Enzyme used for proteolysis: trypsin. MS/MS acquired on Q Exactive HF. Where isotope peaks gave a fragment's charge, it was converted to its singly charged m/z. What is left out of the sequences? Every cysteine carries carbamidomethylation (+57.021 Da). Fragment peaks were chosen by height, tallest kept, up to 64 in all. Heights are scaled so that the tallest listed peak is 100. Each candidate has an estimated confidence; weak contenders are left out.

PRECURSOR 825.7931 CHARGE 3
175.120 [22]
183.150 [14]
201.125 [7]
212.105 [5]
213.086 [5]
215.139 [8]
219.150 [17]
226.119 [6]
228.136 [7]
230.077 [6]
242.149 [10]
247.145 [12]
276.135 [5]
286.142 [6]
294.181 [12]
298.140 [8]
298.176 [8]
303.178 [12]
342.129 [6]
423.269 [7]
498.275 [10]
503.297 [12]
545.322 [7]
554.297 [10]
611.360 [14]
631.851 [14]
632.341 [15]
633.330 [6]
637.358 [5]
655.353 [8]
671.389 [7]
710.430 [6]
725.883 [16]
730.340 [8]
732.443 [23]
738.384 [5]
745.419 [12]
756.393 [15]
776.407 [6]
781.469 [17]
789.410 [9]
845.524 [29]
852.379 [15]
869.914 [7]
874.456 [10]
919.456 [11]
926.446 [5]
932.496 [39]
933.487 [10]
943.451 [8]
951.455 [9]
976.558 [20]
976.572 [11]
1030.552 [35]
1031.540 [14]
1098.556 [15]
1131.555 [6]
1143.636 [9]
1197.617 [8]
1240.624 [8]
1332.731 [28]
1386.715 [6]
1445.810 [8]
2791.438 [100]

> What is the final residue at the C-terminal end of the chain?
Arginine, i.e. R.

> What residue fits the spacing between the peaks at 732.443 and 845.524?
Gap: 113.081 | Match: leucine or isoleucine (L/I) | Residue mass: 113.084

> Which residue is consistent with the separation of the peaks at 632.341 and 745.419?
The separation is 113.078, consistent with leucine or isoleucine (L/I) at residue mass 113.084.

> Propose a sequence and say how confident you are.
AHLSPLILMLDGALVGELETVQR - confident, 99%

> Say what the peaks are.
175.120 -> y1 | 303.178 -> y2 | 503.297 -> y4 | 632.341 -> y5 | 745.419 -> y6 | 874.456 -> y7 | 1030.552 -> y9 | 1143.636 -> y10 | 1386.715 -> y13 | 732.443 -> b7 | 845.524 -> b8 | 423.269 -> b8(2+) | 976.558 -> b9 | 545.322 -> b10(2+) | 1332.731 -> b13 | 1445.810 -> b14 | 242.149 -> internal GAL | 298.176 -> internal LSP

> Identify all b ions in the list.
b7, b8, b9, b10, b13 and b14.

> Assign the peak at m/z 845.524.
The signal at m/z 845.524 corresponds to b8, namely the first 8 residues (AHLSPLIL), charge 1+.